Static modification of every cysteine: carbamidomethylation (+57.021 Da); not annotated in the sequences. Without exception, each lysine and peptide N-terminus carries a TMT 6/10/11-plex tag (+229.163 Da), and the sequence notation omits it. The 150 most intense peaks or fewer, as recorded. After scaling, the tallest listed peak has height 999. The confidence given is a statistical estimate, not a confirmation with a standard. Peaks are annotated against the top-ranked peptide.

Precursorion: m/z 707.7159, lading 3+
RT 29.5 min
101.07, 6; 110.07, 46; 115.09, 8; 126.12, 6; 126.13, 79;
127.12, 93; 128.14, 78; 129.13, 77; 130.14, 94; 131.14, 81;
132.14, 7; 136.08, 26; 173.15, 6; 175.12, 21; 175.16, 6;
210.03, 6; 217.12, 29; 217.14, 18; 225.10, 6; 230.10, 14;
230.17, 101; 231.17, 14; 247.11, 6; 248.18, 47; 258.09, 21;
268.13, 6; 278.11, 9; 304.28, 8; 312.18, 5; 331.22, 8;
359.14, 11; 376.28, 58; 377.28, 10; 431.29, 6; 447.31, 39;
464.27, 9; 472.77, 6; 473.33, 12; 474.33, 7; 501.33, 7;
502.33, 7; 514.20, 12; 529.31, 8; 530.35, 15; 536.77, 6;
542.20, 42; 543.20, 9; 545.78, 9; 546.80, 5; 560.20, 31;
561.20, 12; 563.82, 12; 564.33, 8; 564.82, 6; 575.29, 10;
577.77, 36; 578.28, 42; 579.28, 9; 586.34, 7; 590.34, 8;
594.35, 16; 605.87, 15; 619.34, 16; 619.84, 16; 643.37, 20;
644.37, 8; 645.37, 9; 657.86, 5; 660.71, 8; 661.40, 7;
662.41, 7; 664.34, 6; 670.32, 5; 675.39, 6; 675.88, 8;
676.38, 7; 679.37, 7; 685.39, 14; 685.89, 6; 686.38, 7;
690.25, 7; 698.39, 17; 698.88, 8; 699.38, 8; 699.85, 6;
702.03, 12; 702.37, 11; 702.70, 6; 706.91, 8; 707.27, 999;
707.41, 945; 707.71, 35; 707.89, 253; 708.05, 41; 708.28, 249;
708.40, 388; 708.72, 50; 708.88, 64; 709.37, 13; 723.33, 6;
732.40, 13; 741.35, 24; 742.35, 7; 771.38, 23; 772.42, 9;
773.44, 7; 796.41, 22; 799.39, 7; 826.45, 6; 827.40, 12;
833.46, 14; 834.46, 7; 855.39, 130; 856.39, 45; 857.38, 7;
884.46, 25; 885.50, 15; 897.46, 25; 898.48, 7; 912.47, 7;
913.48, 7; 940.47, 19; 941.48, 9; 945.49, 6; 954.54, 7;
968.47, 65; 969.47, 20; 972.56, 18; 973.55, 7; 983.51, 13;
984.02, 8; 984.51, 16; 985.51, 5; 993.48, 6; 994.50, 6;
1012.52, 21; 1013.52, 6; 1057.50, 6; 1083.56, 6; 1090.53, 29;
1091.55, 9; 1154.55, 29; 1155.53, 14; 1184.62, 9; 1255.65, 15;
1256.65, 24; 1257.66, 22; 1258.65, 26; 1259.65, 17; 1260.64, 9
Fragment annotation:
175.12 → y(1)
312.18 → y(2)
670.32 → y(5)
771.38 → y(6)
884.46 → y(7)
1012.52 → y(8)
575.29 → y(9)++
586.34 → b(3)
972.56 → b(7)
619.34 → b(9)++
675.88 → b(10)++
994.50 → y(8)-H2O
954.54 → b(7)-H2O
546.80 → b(8)-NH3++
702.03 → precursor-NH3+++
101.07 → immonium Q
110.07 → immonium H
230.17 → whole tag
126.12 → tag reporter
126.13 → tag reporter
127.12 → tag reporter
128.14 → tag reporter
129.13 → tag reporter
130.14 → tag reporter
131.14 → tag reporter
132.14 → tag reporter isotope
231.17 → whole tag isotope
619.84 → b(9)++ isotope
676.38 → b(10)++ isotope
702.37 → precursor-NH3+++ isotope
702.70 → precursor-NH3+++ 2nd isotope
1013.52 → y(8) isotope
Rank 1: LENVSLSHQLTETQHR
Estimated confidence: 90%
PTMs: only the fixed ones
Theoretical neutral mass: 2120.1177 Da
Precursor error: +3.8 ppm
Cleavages seen: 8 of 15
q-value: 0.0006
Protein match: Golgin A3 (Golga3, D3ZLD5)
Residues: 611-626
Organism: Rattus norvegicus
Neutral mass: 2120.126 Da
Apparently also in the isolation window: CTSYNIPCTSDM(ox)AK (3+), giving y(1) 376.28, y(2) 447.31, y(3) 594.35, y(4) 709.37, b(4) 741.35, y(5) 796.41, b(5) 855.39, b(6) 968.47, y(8) 1154.55

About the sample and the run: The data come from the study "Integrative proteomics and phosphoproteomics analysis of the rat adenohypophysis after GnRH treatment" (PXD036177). Organism: Rattus norvegicus. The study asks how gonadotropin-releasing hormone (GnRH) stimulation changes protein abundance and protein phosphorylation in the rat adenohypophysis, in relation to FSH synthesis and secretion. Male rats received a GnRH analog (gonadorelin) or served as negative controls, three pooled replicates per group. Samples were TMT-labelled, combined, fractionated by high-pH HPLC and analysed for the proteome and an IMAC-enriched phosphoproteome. Conditions of this sample: material: adenohypophysis; multiplexed conditions: negative control and GnRH (gonadorelin) treated. The digestion used trypsin. Instrument: Q Exactive HF; fragmentation: HCD.